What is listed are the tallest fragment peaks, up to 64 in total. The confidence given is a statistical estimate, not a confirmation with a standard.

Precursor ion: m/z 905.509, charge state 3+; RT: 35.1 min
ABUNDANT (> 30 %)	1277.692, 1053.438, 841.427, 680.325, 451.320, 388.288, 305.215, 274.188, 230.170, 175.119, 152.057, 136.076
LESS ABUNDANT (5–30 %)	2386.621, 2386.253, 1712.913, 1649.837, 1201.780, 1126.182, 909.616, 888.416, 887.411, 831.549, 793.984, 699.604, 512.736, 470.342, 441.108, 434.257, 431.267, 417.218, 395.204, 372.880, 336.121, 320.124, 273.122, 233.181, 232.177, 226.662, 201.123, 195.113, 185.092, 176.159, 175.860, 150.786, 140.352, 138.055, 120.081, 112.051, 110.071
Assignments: {"451.320": "y1", "831.549": "y6²⁺", "434.257": "b1", "680.325": "b3", "1053.438": "b6", "120.081": "imm(F)", "305.215": "whole tag"}
Candidate peptides:
1) [TMTpro]-EMDEEDK[TMTpro]AFK[TMTpro]QK[TMTpro] - fairly high, 90%
Elemental formula: C95[13C]28H200N20[15N]8O36S; Calculated monoisotopic mass: 2713.5103 Da; Share of listed intensity explained: 21%; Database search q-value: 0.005; Source protein: Translation machinery-associated protein 7 (TMA7, Q9Y2S6); Position in protein: 21-32; Protein's organism: Homo sapiens; Measured neutral mass: 2713.505 Da; Order not shown by the fragments: M2-D3, E4-D6, K7-Q11

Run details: The origin of the sample is Homo sapiens. Experimental condition: strain: LNCaP; material: nuclear lysate. enzyme=trypsin. Fragmentation: HCD; instrument: Orbitrap Exploris 480.